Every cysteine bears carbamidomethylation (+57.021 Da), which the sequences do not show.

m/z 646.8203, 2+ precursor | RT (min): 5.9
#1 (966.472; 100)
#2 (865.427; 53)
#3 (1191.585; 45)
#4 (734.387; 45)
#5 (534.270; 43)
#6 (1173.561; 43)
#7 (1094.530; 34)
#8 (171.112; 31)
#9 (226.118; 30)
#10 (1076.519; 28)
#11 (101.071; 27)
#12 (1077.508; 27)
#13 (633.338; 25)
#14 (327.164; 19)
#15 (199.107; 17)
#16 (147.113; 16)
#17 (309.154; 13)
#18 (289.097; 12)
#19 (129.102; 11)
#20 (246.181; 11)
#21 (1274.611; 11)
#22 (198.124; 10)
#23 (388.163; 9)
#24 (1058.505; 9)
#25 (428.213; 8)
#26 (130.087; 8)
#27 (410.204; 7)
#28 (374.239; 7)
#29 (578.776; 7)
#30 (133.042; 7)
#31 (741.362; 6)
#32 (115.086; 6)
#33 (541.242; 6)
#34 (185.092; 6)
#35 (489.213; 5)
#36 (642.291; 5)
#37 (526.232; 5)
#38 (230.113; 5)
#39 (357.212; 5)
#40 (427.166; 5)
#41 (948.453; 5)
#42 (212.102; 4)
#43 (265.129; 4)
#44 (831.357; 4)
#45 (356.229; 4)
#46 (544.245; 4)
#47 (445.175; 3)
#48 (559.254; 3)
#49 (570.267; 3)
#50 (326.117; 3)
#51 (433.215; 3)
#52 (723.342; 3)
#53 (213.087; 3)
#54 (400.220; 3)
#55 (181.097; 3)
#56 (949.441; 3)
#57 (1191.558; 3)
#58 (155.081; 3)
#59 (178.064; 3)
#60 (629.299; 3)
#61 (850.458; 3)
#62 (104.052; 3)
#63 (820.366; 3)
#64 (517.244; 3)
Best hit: TPQTMTVCQVK
Confidence in the match: 99%
Alternatives: none
Modified residues: only the fixed ones
Monoisotopic mass: 1291.6264 Da
Error: -0.3 ppm
Cleavages seen: 10 of 10
Precursor neutral mass: 1291.626 Da
Order taken from the database: none
Ions assigned: {"147.113": "y1 +K", "246.181": "y2 +V", "374.239": "y3 +Q", "534.270": "y4 +C", "633.338": "y5 +V", "734.387": "y6 +T", "865.427": "y7 +M", "433.215": "y7++", "966.472": "y8 +T", "1094.530": "y9 +Q", "1191.585": "y10 +P", "199.107": "b2 +TP", "327.164": "b3 +Q", "428.213": "b4 +T", "559.254": "b5 +M", "129.102": "y1-H2O", "130.087": "y1-NH3", "356.229": "y3-H2O", "357.212": "y3-NH3", "517.244": "y4-NH3", "949.441": "y8-NH3", "1076.519": "y9-H2O", "1077.508": "y9-NH3", "181.097": "b2-H2O", "309.154": "b3-H2O", "410.204": "b4-H2O", "541.242": "b5-H2O", "642.291": "b6-H2O", "741.362": "b7-H2O", "171.112": "a2", "400.220": "a4", "198.124": "internal-PQ-CO", "212.102": "internal-QT-H2O", "226.118": "internal-PQ", "230.113": "internal-QT", "289.097": "internal-CQ", "388.163": "internal-VCQ", "489.213": "internal-TVCQ", "101.071": "imm(Q)", "104.052": "imm(M)", "133.042": "imm(C(cam))"}

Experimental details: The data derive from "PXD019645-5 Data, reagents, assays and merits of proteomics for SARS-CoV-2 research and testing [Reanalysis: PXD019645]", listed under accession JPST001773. Protease for the digest: trypsin. Note that the instrument was Orbitrap Fusion Lumos.